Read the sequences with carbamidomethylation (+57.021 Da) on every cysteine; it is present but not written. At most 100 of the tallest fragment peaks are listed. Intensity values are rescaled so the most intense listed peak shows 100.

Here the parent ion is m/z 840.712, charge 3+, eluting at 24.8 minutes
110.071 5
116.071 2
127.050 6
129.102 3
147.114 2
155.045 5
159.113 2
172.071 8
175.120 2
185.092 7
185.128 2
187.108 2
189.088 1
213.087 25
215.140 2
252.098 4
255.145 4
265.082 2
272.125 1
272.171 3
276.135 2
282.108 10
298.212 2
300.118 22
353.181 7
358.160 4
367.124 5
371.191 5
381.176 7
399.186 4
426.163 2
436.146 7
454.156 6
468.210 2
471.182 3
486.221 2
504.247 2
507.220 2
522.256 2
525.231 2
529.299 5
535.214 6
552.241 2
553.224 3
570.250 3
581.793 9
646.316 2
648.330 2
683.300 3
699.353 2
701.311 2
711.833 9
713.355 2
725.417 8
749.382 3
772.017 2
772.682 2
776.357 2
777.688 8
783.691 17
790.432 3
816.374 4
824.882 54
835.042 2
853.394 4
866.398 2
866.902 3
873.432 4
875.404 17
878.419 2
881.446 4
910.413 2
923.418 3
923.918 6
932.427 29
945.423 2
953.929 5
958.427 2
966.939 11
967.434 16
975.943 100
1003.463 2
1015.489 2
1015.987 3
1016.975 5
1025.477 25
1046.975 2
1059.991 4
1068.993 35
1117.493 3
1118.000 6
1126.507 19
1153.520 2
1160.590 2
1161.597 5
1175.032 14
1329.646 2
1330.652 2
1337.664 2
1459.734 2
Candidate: GNPDSVSNTPEMEQRETTSSTPR, 0.99
Modifications: none
Chemical formula: C99H162N32O43S
Intensity explained: 76%
From protein: Nuclear valosin-containing protein-like (NVL, O15381)
Residues: 130-152
Observed mass: 2519.114 Da
Order not shown by the fragments: G1-N2, Q14-R15, T18-T21
Ions assigned: 975.943 y17++, 824.882 y14++, 1068.993 y19++, 932.427 y16++, 213.087 internal PD, 1025.477 y18++, 300.118 internal PDS, 1126.507 y20++, 783.691 y21+++, 875.404 y15++, 967.434 y17-NH3++, 1175.032 y21++, 966.939 y17-H2O++, 282.108 internal PDS-H2O, 711.833 y12++, 581.793 y10++, 172.071 b2, 185.092 internal PD-CO, 454.156 b5-NH3, 1118.000 y20-NH3++, 923.918 y16-NH3++, 367.124 b4-NH3, 155.045 b2-NH3, 399.186 internal PDSV, 1059.991 y19-H2O++, 252.098 b3-NH3, 816.374 y14-NH3++, 255.145 y2-NH3, 1117.493 y20-H2O++, 866.902 y15-H2O++ 13C, 553.224 b6-NH3, 471.182 b5, 749.382 y7, 923.418 y16-H2O++, 570.250 b6, 272.171 y2, 835.042 precursor-NH3+++, 175.120 y1, 878.419 y8, 648.330 y6, 159.113 internal SV-CO, 486.221 internal PDSVS, 776.357 y13++, 187.108 internal SV, 646.316 y11++, 866.398 y15-H2O++, 552.241 b6-H2O, 189.088 internal TS

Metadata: Source organism: Homo sapiens. Recorded for this sample: strain: HEK293; material: cells; extract: total proteome; method: SILAC labelling; fraction: 07. Proteolytic enzyme: trypsin. Precursors were fragmented using HCD.